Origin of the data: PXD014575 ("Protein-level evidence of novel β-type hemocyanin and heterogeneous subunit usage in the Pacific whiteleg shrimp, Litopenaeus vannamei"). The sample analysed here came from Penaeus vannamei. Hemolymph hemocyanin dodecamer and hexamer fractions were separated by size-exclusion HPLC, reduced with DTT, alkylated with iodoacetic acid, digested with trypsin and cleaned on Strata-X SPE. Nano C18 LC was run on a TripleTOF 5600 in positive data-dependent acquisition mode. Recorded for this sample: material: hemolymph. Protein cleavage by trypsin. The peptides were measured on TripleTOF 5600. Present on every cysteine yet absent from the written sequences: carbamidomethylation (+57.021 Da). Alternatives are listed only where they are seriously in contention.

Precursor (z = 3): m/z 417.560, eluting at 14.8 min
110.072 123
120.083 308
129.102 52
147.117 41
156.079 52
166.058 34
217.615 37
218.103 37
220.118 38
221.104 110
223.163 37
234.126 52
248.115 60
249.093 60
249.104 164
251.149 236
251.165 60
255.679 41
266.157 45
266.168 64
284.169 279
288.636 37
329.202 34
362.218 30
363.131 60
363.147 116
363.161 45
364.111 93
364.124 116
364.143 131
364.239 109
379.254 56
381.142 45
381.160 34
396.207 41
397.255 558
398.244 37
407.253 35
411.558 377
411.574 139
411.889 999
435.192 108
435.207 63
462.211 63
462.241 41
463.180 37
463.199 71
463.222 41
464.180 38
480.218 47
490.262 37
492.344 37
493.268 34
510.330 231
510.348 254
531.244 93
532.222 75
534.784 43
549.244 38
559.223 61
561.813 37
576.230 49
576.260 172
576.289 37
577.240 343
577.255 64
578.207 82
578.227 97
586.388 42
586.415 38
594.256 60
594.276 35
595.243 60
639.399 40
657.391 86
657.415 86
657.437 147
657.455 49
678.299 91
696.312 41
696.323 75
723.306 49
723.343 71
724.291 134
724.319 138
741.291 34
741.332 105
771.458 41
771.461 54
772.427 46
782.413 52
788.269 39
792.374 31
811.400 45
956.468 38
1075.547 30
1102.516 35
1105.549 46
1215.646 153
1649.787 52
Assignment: QHDVNFLLHK, 99%
PTMs: none; Calculated mass: 1249.6568 Da; Matched intensity: 50%; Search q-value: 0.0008; Observed mass: 1249.658 Da; Residues the ladder does not order: D3-V4, H9-K10
Ion assignments: 110.07 = immonium H, 120.08 = immonium F, 129.10 = y1-H2O, 248.12 = b2-H2O, 251.15 = internal LH, 284.17 = y2, 329.20 = y5 2+, 363.15 = b3-H2O, 364.12 = b3-NH3, 397.26 = y3, 411.56 = p-H2O 3+, 411.89 = p-NH3 3+, 462.21 = b4-H2O, 463.20 = b4-NH3, 480.22 = b4, 493.27 = y8 2+, 510.35 = y4, 561.81 = y9 2+, 576.26 = b5-H2O, 577.24 = b5-NH3, 594.26 = b5, 657.42 = y5, 724.32 = b6-NH3, 741.33 = b6, 771.46 = y6